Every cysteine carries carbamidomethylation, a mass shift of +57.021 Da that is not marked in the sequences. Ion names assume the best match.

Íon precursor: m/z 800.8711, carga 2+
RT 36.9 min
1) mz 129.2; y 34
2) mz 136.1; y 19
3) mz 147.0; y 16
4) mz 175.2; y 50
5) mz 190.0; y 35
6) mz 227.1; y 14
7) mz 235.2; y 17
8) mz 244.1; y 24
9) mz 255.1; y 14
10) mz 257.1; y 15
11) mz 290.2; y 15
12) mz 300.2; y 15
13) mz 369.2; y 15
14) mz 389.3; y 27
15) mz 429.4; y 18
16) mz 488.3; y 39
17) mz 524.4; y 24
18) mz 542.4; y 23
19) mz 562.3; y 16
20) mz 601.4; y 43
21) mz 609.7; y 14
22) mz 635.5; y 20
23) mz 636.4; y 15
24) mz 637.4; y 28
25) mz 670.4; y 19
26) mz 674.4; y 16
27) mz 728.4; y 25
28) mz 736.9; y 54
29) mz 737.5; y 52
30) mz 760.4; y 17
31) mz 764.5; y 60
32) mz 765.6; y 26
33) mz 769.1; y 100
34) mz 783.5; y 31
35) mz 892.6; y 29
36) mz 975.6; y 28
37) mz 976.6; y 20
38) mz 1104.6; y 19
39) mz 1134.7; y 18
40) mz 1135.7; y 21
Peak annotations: 175.2 (y1), 290.2 (y2), 389.3 (y3), 488.3 (y4), 601.4 (y5), 764.5 (y6), 892.6 (y7), 190.0 (b1), 562.3 (b4), 136.1 (imm Y), 765.6 (y6 isotope)
Call: (ac)-M(ox)ENEM(ox)KYLVVDR, 99%
Elemental formula: C67H109N17O24S2
Calculated monoisotopic mass: 1599.7273 Da
Bonds covered: 9 of 11
From protein: Uncharacterized protein (A0A913XA20)
Position in protein: 1-12
Organism: Exaiptasia diaphana

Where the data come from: The sample analysed here came from Exaiptasia diaphana. Sample details: material: host tissue fraction (symbionts removed). Cleavage enzyme: trypsin. Instrument: Orbitrap Fusion Lumos (fragmentation by HCD). Low-resolution MS/MS; allow 0.5 m/z on fragment masses.